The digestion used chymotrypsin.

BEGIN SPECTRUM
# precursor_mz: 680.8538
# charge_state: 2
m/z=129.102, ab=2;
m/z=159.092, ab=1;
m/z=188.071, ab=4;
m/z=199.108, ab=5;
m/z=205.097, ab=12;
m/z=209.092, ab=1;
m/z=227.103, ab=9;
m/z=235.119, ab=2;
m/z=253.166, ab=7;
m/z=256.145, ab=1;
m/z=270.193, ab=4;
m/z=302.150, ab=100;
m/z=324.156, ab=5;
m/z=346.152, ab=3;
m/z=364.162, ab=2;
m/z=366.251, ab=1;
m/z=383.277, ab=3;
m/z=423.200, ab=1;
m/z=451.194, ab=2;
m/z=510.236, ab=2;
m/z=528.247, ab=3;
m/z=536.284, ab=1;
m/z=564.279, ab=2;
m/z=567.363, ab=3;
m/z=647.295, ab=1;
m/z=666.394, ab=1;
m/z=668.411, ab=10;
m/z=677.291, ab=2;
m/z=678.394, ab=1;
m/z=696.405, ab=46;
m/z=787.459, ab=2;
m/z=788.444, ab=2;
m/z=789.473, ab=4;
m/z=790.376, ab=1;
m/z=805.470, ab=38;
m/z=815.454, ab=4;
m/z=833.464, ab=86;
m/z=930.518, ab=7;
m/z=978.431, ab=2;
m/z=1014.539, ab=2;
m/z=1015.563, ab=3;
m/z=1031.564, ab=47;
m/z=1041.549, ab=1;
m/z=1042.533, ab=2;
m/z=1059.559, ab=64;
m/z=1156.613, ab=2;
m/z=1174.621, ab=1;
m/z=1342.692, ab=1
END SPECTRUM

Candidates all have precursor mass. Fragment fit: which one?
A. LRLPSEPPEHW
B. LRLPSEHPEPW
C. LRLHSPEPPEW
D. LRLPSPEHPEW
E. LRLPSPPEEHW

Answer: B
Matched fragment ions of the b and y series: 7 for A, 12 for B, 8 for C, 7 for D and 6 for E.

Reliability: 99%
Peak identities: Imm-W 159.09 | internal-PE-CO 199.11 | y1 205.10 | internal-PE-H2O 209.09 | internal-PE 227.10 | internal-HP 235.12 | b2-NH3 253.17 | b2 270.19 | y2 302.15 | internal-PEP 324.16 | internal-EHP-H2O 346.15 | internal-EHP 364.16 | b3-NH3 366.25 | b3 383.28 | internal-PSEH 451.19 | y4-H2O 510.24 | y4 528.25 | b5 567.36 | y5-H2O 647.30 | a6 668.41 | internal-PSEHPE 677.29 | b6-H2O 678.39 | b6 696.41 | a7 805.47 | b7-H2O 815.45 | b7 833.46 | b8 930.52 | y8 978.43 | a9 1031.56 | b9-H2O 1041.55 | b9-NH3 1042.53 | b9 1059.56 | b10 1156.61